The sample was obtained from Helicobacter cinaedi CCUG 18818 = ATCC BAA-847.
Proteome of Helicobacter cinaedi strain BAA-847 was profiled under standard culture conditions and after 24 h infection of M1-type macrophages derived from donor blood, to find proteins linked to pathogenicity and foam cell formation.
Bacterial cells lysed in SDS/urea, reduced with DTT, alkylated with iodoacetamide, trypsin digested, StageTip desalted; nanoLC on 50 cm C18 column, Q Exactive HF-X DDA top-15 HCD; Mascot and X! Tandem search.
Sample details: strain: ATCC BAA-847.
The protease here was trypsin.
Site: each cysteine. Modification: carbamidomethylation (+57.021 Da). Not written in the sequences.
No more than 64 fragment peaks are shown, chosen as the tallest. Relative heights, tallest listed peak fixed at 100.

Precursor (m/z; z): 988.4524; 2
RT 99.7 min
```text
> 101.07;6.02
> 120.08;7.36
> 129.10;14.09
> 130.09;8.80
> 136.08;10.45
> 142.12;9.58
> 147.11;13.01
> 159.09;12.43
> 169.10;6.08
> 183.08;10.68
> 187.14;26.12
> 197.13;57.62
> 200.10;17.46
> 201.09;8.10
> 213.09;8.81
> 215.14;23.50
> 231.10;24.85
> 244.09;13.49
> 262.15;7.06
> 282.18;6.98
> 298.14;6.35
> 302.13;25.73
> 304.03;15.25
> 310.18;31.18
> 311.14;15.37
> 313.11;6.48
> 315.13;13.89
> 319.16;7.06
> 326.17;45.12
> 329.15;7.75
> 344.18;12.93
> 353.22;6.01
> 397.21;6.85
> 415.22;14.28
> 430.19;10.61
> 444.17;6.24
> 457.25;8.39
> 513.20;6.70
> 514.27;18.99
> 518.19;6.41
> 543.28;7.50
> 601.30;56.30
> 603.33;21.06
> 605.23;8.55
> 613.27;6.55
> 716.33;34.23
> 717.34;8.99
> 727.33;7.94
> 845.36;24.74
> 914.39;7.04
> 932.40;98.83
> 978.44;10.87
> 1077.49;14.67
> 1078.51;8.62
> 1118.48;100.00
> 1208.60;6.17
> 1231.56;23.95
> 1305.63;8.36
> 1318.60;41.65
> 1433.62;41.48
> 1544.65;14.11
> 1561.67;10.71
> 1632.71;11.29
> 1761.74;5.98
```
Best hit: ITEAQDSLWSEDSGFYK - 99%
Formula: C88H126N20O32
Calculated mass: 1974.8847 Da
Intensity explained: 85%
Bond coverage: 15 of 16
Neutral mass: 1974.890 Da
Peaks accounted for:
```text
> 101.07;6.02 "Imm-Q"
> 120.08;7.36 "Imm-F"
> 129.10;14.09 "y(1)-H2O+"
> 130.09;8.80 "y(1)-NH3+"
> 136.08;10.45 "Imm-Y"
> 142.12;9.58 "unknown"
> 147.11;13.01 "y(1)+"
> 159.09;12.43 "Imm-W"
> 169.10;6.08 "unknown"
> 183.08;10.68 "int. EA-H2O"
> 187.14;26.12 "a(2)+"
> 197.13;57.62 "b(2)-H2O+"
> 200.10;17.46 "int. AQ"
> 201.09;8.10 "int. EA"
> 213.09;8.81 "int. TE-H2O"
> 215.14;23.50 "b(2)+"
> 231.10;24.85 "int. TE"
> 244.09;13.49 "int. QD"
> 262.15;7.06 "unknown"
> 282.18;6.98 "unknown"
> 298.14;6.35 "unknown"
> 302.13;25.73 "int. TEA"
> 304.03;15.25 "unknown"
> 310.18;31.18 "y(2)+"
> 311.14;15.37 "int. FY"
> 313.11;6.48 "unknown"
> 315.13;13.89 "int. AQD"
> 319.16;7.06 "unknown"
> 326.17;45.12 "b(3)-H2O+"
> 329.15;7.75 "int. EAQ"
> 344.18;12.93 "b(3)+"
> 353.22;6.01 "unknown"
> 397.21;6.85 "b(4)-H2O+"
> 415.22;14.28 "b(4)+"
> 430.19;10.61 "int. TEAQ"
> 444.17;6.24 "int. EAQD"
> 457.25;8.39 "y(3)+"
> 513.20;6.70 "unknown"
> 514.27;18.99 "y(4)+"
> 518.19;6.41 "int. WSED"
> 543.28;7.50 "b(5)+"
> 601.30;56.30 "y(5)+"
> 603.33;21.06 "unknown"
> 605.23;8.55 "unknown"
> 613.27;6.55 "unknown"
> 716.33;34.23 "y(6)+"
> 717.34;8.99 "unknown"
> 727.33;7.94 "b(7)-H2O+"
> 845.36;24.74 "y(7)+"
> 914.39;7.04 "y(8)-H2O+"
> 932.40;98.83 "y(8)+"
> 978.44;10.87 "unknown"
> 1077.49;14.67 "unknown"
> 1078.51;8.62 "unknown"
> 1118.48;100.00 "y(9)+"
> 1208.60;6.17 "unknown"
> 1231.56;23.95 "y(10)+"
> 1305.63;8.36 "unknown"
> 1318.60;41.65 "y(11)+"
> 1433.62;41.48 "y(12)+"
> 1544.65;14.11 "y(13)-NH3+"
> 1561.67;10.71 "y(13)+"
> 1632.71;11.29 "y(14)+"
> 1761.74;5.98 "y(15)+"
```